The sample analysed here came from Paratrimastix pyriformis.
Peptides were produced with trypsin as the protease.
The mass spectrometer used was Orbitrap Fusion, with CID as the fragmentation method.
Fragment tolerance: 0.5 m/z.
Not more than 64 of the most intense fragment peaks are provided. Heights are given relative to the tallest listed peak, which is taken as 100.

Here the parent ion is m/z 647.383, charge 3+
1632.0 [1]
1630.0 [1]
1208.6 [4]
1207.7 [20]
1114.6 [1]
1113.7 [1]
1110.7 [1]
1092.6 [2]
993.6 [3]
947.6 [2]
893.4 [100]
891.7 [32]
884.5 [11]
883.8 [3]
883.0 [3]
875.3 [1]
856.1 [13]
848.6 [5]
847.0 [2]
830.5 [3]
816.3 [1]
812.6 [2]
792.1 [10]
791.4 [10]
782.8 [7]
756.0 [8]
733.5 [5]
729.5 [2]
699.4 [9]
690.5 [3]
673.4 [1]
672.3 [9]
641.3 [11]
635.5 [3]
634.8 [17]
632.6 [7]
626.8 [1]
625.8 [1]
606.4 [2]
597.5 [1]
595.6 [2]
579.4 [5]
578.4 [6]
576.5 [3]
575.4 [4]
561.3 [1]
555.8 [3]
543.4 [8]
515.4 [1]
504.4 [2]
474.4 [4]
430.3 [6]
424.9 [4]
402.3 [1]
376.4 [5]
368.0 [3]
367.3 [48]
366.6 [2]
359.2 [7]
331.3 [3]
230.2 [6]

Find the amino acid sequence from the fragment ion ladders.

A neutral mass of 1939.127 Da follows from the precursor at m/z 647.383 with charge 3+.

Reading from the C-terminal end, the y series starts at water plus a proton (19.018):
y1 376.4: +357.4 = K(+229.16)
y2 733.5: +357.1 = K(+229.16)
y3 848.6: +115.1 = D
y4 947.6: +99.0 = V
y5 1110.7: +163.1 = Y
Last y ion to MH+: 829.4 = a gap that this step does not resolve

b fragments, read from the N-terminus, starting with one proton (1.007):
b1 359.2: +358.2 = E with the terminal +229.16
b2 430.3: +71.1 = A
b3 543.4: +113.1 = L/I
b4 672.3: +128.9 = E
b5 729.5: +57.2 = G
b6 830.5: +101.0 = T
b7 993.6: +163.1 = Y
b8 1092.6: +99.0 = V
b9 1207.7: +115.1 = D
The whole peptide (MH+ - H2O) lies 714.4 above the last b ion, matching tentatively K(+229.16) + K(+229.16)

Assigned peptide (+229.16)-EAIEGTYVDK(+229.16)K(+229.16), theoretical mass 1939.123 Da. Telling L from I takes more than these masses.

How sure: high
Explained peaks: 331.3 -> a1; 359.2 -> b1; 367.3 -> y2^2; 376.4 -> y1; 424.9 -> y3^2; 430.3 -> b2; 474.4 -> y4^2; 543.4 -> b3; 555.8 -> y5^2; 595.6 -> b9-18^2; 606.4 -> y6^2; 634.8 -> y7^2; 641.3 -> p-18^3; 672.3 -> b4; 673.4 -> b4+i; 690.5 -> y8-18^2; 699.4 -> y8^2; 729.5 -> b5; 733.5 -> y2; 756.0 -> y9^2; 791.4 -> y10^2; 830.5 -> b6; 848.6 -> y3; 947.6 -> y4; 993.6 -> b7; 1092.6 -> b8; 1110.7 -> y5; 1207.7 -> b9; 1208.6 -> b9+i